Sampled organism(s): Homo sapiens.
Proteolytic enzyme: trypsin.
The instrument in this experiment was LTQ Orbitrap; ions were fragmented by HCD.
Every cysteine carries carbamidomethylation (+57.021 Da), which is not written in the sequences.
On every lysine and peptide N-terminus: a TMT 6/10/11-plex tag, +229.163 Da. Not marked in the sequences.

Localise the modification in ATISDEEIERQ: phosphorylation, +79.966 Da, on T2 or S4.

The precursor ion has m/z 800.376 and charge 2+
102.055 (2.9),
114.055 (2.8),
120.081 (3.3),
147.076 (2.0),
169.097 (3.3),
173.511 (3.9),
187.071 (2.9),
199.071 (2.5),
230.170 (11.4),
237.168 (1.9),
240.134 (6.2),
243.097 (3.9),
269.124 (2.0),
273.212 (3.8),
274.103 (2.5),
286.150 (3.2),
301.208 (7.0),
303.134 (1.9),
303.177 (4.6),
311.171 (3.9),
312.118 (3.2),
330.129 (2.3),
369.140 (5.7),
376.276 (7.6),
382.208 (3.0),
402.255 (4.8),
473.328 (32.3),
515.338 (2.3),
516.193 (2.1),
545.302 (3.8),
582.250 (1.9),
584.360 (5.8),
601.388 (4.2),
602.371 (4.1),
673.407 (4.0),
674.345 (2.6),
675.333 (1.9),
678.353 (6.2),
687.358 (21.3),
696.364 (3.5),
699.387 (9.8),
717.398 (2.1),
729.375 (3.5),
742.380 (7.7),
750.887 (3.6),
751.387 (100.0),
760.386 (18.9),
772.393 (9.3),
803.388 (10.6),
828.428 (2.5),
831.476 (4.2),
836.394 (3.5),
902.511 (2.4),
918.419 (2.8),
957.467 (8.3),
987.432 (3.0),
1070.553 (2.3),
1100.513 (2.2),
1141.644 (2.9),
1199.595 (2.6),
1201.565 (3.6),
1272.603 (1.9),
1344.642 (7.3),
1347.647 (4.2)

Fits S4, not T2: b2+ at 402.255 and b3+ at 515.338. The residue carrying it is S4: ATIS[Phospho]DEEIERQ.

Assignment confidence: near certain
Peak labels: 102.055 = imm E | 147.076 = y1+ | 230.170 = cleaved tag | 273.212 = a1+ | 286.150 = y2-NH3+ | 301.208 = b1+ | 303.177 = y2+ | 402.255 = b2+ | 515.338 = b3+ | 545.302 = y4+ | 584.360 = b4-H3PO4+ | 674.345 = y5+ | 678.353 = b10-H3PO4++ | 699.387 = b5-H3PO4+ | 751.387 = precursor-H3PO4++ | 803.388 = y6+ | 828.428 = b6-H3PO4+ | 918.419 = y7+ | 957.467 = b7-H3PO4+ | 987.432 = y8-H3PO4+ | 1070.553 = b8-H3PO4+ | 1100.513 = y9-H3PO4+ | 1199.595 = b9-H3PO4+ | 1201.565 = y10-H3PO4+